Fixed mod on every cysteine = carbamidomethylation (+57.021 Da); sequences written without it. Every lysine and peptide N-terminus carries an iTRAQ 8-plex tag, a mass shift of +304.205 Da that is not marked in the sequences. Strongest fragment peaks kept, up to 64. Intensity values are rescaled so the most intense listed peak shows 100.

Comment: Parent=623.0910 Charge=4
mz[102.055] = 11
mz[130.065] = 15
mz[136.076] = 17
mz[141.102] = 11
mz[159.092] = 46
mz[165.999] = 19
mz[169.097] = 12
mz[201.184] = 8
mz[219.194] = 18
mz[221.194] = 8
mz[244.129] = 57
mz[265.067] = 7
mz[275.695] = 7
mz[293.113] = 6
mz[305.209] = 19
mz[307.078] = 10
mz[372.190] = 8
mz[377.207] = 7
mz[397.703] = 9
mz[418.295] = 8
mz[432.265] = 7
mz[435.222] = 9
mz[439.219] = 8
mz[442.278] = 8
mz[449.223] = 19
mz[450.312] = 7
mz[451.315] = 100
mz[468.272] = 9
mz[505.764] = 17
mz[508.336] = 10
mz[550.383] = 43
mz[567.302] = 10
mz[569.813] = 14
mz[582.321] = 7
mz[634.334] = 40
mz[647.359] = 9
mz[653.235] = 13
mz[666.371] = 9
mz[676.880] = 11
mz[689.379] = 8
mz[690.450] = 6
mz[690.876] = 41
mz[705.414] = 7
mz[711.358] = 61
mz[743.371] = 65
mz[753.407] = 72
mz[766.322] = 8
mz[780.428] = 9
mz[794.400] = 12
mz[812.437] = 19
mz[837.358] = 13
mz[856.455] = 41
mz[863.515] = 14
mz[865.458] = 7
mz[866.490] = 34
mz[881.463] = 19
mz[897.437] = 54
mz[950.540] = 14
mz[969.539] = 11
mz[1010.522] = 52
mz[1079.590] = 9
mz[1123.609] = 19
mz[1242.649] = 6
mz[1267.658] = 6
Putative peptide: LNDM[+15.9949]VQLLYESPELVHLR
Chance of being right: 65%
Next best: nothing close
Precursor neutral mass: 2488.335 Da
Fragment matches: 102.055 -> imm. E; 136.076 -> imm. Y; 418.295 -> b(1); 432.265 -> y(7)^2; 647.359 -> b(3); 794.400 -> b(4); 863.515 -> y(7); 950.540 -> y(8); 1079.590 -> y(9); 1242.649 -> y(10)

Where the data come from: The sample is from Phaeodactylum tricornutum. Experimental condition: material: cells. Cleaved with trypsin. Run on LTQ Orbitrap Velos.